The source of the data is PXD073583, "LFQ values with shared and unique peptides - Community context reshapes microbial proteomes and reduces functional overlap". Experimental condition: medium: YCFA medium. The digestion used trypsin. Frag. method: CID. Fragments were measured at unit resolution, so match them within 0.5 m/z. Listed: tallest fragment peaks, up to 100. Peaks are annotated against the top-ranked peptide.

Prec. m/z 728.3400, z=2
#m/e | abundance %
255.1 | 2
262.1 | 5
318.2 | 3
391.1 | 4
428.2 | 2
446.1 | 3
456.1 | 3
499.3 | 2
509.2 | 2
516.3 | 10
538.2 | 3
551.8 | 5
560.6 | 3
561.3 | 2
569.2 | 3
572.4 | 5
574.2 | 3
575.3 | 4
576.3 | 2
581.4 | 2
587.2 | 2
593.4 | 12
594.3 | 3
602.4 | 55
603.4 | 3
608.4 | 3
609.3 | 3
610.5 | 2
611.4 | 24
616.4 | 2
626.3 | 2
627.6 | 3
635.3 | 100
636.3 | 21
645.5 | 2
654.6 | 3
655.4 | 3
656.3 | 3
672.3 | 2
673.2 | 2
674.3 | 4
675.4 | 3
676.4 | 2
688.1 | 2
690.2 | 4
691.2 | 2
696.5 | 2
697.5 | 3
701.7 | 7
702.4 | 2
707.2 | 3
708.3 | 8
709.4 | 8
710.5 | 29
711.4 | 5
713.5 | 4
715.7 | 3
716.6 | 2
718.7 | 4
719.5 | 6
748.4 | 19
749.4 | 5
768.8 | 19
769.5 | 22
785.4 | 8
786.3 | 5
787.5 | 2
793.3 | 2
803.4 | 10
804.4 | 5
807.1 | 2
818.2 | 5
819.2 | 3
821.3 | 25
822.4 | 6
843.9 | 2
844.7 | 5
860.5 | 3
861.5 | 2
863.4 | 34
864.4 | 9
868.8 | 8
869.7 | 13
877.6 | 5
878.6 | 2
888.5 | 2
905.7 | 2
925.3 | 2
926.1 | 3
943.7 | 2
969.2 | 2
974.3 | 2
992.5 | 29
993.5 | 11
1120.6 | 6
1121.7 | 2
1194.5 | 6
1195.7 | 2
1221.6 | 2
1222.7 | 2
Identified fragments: 262.1 (y2 +SR), 391.1 (y3 +E), 538.2 (y4 +F), 635.3 (y5 +P), 748.4 (y6 +L), 863.4 (y7 +D), 992.5 (y8 +E), 1120.6 (y9 +Q), 1221.6 (y10 +T), 611.4 (y10^2), 593.4 (b5), 708.3 (b6 +D), 821.3 (b7 +L), 1194.5 (b10 +PFE), 602.4 (y10-H2O^2), 318.2 (b3-H2O), 575.3 (b5-H2O), 690.2 (b6-H2O), 803.4 (b7-H2O), 594.3 (b5 M+1), 636.3 (y5 M+1), 749.4 (y6 M+1), 822.4 (b7 M+1), 864.4 (y7 M+1), 993.5 (y8 M+1), 1121.7 (y9 M+1), 1195.7 (b10 M+1), 1222.7 (y10 M+1)
Best hit: FSTQEDLPFESR (confidence 0.99)
Calculated mass: 1454.6678 Da
Precursor mass error: -1.6 ppm
Matched intensity: 58%
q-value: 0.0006
Taxon: Butyrivibrio fibrisolvens
Measured neutral mass: 1454.665 Da
Residues the ladder does not order: F1-S2, S11-R12